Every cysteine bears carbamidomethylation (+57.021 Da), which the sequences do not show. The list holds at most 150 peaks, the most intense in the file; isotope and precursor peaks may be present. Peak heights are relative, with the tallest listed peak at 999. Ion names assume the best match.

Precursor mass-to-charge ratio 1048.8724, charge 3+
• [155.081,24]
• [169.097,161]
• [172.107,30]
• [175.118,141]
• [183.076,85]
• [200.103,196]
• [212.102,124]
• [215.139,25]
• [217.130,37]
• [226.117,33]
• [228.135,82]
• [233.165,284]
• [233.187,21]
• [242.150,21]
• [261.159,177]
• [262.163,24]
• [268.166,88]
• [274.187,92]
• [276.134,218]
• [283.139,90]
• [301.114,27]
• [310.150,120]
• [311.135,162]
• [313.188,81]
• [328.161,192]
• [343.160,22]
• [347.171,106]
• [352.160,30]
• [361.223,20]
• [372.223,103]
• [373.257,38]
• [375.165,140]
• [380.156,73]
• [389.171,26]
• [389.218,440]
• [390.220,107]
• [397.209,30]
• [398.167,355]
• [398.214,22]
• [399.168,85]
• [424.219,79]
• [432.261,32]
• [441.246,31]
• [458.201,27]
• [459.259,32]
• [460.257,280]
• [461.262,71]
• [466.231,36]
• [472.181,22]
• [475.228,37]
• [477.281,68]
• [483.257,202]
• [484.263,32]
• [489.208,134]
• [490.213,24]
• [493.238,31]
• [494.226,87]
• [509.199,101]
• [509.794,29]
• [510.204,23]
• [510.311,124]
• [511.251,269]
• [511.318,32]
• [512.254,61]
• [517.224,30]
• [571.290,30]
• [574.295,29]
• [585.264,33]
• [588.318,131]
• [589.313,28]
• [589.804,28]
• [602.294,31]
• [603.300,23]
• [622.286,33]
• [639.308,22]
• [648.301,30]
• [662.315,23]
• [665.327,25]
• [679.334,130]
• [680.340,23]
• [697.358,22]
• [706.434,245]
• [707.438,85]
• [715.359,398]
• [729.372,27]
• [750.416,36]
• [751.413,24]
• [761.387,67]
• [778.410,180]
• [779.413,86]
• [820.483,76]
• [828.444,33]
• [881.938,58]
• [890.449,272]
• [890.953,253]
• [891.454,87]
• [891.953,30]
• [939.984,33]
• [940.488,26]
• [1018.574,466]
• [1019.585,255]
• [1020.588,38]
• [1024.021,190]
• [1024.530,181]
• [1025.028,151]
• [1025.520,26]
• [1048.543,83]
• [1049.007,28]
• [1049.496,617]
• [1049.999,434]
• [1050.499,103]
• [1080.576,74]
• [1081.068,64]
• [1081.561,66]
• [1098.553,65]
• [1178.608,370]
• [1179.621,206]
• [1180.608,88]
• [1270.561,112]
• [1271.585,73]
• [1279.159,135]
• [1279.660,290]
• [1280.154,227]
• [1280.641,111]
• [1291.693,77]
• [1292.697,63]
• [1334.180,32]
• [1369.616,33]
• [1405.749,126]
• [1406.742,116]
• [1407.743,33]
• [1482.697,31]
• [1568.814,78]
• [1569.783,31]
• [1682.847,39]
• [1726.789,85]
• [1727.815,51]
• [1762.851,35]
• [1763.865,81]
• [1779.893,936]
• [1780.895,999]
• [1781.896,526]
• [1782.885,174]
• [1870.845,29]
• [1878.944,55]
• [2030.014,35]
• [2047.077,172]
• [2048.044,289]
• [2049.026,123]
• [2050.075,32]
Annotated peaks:
int(PA)	169.097
int(QA-CO)	172.107
y1	175.118
int(QA)	200.103
int(PN)	212.102
int(QP)	226.117
int(NI)	228.135
a2	233.165
b2	261.159
b2 isotope	262.163
int(PAV)	268.166
y2	274.187
int(FQ)	276.134
int(PAN)	283.139
int(AND)	301.114
int(QAQ)	328.161
int(NDL)	343.160
int(FQA)	347.171
a3	361.223
y3	373.257
int(PNY)	375.165
b3	389.218
b3 isotope	390.220
int(DLPA)	397.209
int(PAND)	398.167
int(PAND) isotope	399.168
a4	432.261
b4	460.257
b4 isotope	461.262
int(FQAQ)	475.228
int(PNYN)	489.208
int(PNYN) isotope	490.213
y9^2	509.794
y4	510.311
int(PANDL)	511.251
y4 isotope	511.318
int(PANDL) isotope	512.254
b5-NH3	571.290
b5	588.318
y10^2	589.804
int(PNYNI)	602.294
int(PNYNI) isotope	603.300
y6	706.434
y6 isotope	707.438
y7	820.483
y15-NH3^2	881.938
y15^2	890.449
y15^2 isotope	890.953
y15^2 2nd isotope	891.454
y15^2 3rd isotope	891.953
y16^2	939.984
y16^2 isotope	940.488
y9	1018.574
y9 isotope	1019.585
y9 2nd isotope	1020.588
y18^2	1024.021
y18^2 isotope	1024.530
y18^2 2nd isotope	1025.028
y19^2	1080.576
b10	1098.553
y10	1178.608
y10 isotope	1179.621
y23^2	1279.159
y23^2 isotope	1279.660
y23^2 2nd isotope	1280.154
y11	1291.693
y11 isotope	1292.697
y24-H2O^2	1334.180
y12	1405.749
y12 isotope	1406.742
y12 2nd isotope	1407.743
y13	1568.814
y14	1682.847
y15-NH3	1762.851
y15	1779.893
y15 isotope	1780.895
y15 2nd isotope	1781.896
y15 3rd isotope	1782.885
y16	1878.944
y18-NH3	2030.014
y18	2047.077
Hits: {"LFQAQPANDLPAVPNYNICPTNPVHVVR": "99%"}
Formula: C141H218N40O40S
Calculated monoisotopic mass: 3143.5975 Da
Intensity explained: 69%
Cleavages seen: 20 of 27
Protein's organism: Ruegeria pomeroyi
Measured neutral mass: 3143.595 Da

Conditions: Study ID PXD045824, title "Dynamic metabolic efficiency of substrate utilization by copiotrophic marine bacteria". Organisms in this study: Alteromonas macleodii and Ruegeria pomeroyi DSS-3. Recorded for this sample: strain: DSS-3; material: cells; medium: acetate. The protease here was trypsin. The instrument in this experiment was Orbitrap Fusion.